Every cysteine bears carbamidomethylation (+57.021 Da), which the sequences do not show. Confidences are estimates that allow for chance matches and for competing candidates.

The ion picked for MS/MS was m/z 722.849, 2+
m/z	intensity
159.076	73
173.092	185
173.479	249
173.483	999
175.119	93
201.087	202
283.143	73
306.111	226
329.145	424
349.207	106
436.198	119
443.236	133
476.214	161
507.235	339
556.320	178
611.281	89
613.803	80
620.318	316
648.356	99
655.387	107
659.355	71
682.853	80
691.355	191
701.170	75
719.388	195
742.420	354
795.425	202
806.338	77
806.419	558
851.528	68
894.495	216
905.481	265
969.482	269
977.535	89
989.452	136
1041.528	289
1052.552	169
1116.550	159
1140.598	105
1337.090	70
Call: AEQFYSVIANM[Oxidation]R (99%)
Modified residues: oxidation on M11
Calculated mass: 1443.6816 Da
Protein match: ATP phosphoribosyltransferase (CHLRE_09g410650v5, A0A2K3DFM2)
Position in protein: 310-321
Taxon: Chlamydomonas reinhardtii
Residues whose order the peaks leave open: A1-E2, N10-M11
Labelled peaks:
173.09 → a2+
175.12 → y1+
201.09 → b2+
329.15 → b3+
436.20 → y3+
443.24 → y4-CH4SO+
476.21 → b4+
507.24 → y4+
556.32 → y5-CH4SO+
613.80 → y10-H2O++
620.32 → y5+
655.39 → y6-CH4SO+
719.39 → y6+
742.42 → y7-CH4SO+
806.42 → y7+
905.48 → y8-CH4SO+
969.48 → y8+
1052.55 → y9-CH4SO+
1116.55 → y9+

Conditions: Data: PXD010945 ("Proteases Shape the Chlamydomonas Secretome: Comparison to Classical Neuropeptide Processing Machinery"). The sample comes from Chlamydomonas reinhardtii. Experimental condition: material: soluble secretome of mating gametes; extract: SDS-PAGE gel slice, tryptic digest. The digesting enzyme was trypsin. Instrument and fragmentation method: Orbitrap Fusion, HCD.